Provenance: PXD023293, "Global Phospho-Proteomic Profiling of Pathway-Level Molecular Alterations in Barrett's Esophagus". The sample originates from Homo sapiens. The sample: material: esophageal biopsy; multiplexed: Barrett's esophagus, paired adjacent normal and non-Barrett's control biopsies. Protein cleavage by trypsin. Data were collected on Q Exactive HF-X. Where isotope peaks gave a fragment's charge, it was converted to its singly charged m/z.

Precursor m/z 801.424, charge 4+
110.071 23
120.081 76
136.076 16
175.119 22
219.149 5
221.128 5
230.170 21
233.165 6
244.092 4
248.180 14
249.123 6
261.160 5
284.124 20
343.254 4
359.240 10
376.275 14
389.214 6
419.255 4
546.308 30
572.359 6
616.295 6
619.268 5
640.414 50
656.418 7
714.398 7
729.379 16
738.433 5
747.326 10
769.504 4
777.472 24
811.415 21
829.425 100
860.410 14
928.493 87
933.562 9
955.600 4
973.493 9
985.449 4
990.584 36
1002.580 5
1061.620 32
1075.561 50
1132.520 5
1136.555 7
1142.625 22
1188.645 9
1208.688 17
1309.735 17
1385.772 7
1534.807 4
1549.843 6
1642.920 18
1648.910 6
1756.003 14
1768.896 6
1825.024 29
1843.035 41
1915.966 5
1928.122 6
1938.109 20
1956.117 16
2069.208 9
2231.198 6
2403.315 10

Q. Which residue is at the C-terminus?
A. R, arginine.

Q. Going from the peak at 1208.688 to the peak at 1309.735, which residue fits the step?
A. The distance between the peaks is 101.047, which fits the residue mass of threonine (T), 101.048.

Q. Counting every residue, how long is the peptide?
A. The peptide is 28 residues long.

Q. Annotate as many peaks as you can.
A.
175.119	y1 +R
359.240	y3 +AL
640.414	y6 +PAI
777.472	y7 +H
933.562	y9 +GV
990.584	y10 +G
1061.620	y11 +A
1208.688	y12 +F
1309.735	y13 +T
1768.896	y17
1915.966	y18 +F
546.308	b3 +[TMT6plex]-TNT
714.398	b5 +PA
829.425	b6 +D
928.493	b7 +V
1075.561	b8 +F
1188.645	b9 +I
1534.807	y15-H2O
811.415	b6-H2O
221.128	int FT-CO
233.165	int FI-CO
244.092	int NE
249.123	int FT
261.160	int FI
284.124	int PAD
110.071	Imm-H
120.081	Imm-F
230.170	cleaved tag

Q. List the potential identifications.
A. [TMT6plex]-TNTPADVFIVFTDNETFAGGVHPAIALR
Certainty: very strong
Lower-ranked matches: none